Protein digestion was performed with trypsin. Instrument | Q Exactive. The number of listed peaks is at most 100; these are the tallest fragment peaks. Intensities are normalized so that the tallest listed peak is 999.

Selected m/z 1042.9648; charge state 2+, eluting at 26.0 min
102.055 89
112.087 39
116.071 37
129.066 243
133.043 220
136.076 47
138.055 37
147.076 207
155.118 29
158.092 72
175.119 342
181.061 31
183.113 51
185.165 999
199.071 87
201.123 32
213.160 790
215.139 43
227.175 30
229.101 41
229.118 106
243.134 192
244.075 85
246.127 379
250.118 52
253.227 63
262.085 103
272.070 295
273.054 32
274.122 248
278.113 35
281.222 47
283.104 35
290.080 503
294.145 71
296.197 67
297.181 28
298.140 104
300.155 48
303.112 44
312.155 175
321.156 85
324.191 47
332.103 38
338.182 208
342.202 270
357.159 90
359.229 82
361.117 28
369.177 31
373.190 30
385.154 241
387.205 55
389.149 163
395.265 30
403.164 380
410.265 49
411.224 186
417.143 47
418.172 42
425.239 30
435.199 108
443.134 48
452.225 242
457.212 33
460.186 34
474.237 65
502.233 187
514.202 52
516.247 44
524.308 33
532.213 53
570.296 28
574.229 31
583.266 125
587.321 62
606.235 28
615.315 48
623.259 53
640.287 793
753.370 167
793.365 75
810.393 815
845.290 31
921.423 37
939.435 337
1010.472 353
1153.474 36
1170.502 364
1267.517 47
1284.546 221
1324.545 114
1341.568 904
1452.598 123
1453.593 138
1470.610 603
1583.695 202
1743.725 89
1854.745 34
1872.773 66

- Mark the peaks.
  {"175.119": "y1", "338.182": "y2", "452.225": "y3", "583.266": "y4", "640.287": "y5", "753.370": "y6", "810.393": "y7", "939.435": "y8", "1010.472": "y9", "1170.502": "y10", "1284.546": "y11", "1341.568": "y12", "1470.610": "y13", "1583.695": "y14", "1743.725": "y15", "1872.773": "y16", "213.160": "b2", "342.202": "b3", "502.233": "b4", "615.315": "b5", "158.092": "y1-NH3", "321.156": "y2-NH3", "435.199": "y3-NH3", "623.259": "y5-NH3", "793.365": "y7-NH3", "921.423": "y8-H2O", "1153.474": "y10-NH3", "1267.517": "y11-NH3", "1324.545": "y12-NH3", "1452.598": "y13-H2O", "1453.593": "y13-NH3", "1854.745": "y16-H2O", "324.191": "b3-H2O", "185.165": "a2", "474.237": "a4", "587.321": "a5", "201.123": "internal-VE-CO", "215.139": "internal-LE-CO", "229.118": "internal-VE", "243.134": "internal-LE", "246.127": "internal-C(+57.02)L-CO", "250.118": "internal-NY-CO", "262.085": "internal-EC(+57.02)-CO", "272.070": "internal-EC(+57.02)-H2O", "274.122": "internal-C(+57.02)L", "278.113": "internal-NY", "290.080": "internal-EC(+57.02)", "300.155": "internal-LEG", "303.112": "internal-GMN", "332.103": "internal-GNC(+57.02)", "361.117": "internal-C(+57.02)AE", "385.154": "internal-EC(+57.02)L-H2O", "389.149": "internal-VEC(+57.02)", "403.164": "internal-EC(+57.02)L", "460.186": "internal-C(+57.02)LEG", "102.055": "immonium E", "112.087": "immonium R-NH3", "133.043": "immonium C(cam)", "136.076": "immonium Y"}

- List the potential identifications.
  LVEC(+57.02)LEGNC(+57.02)AEGLGMNYR, confident

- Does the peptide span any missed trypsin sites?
  Zero.

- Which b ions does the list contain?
  b2, b3, b4 and b5.

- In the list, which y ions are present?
  y1, y2, y3, y4, y5, y6, y7, y8, y9, y10, y11, y12, y13, y14, y15 and y16.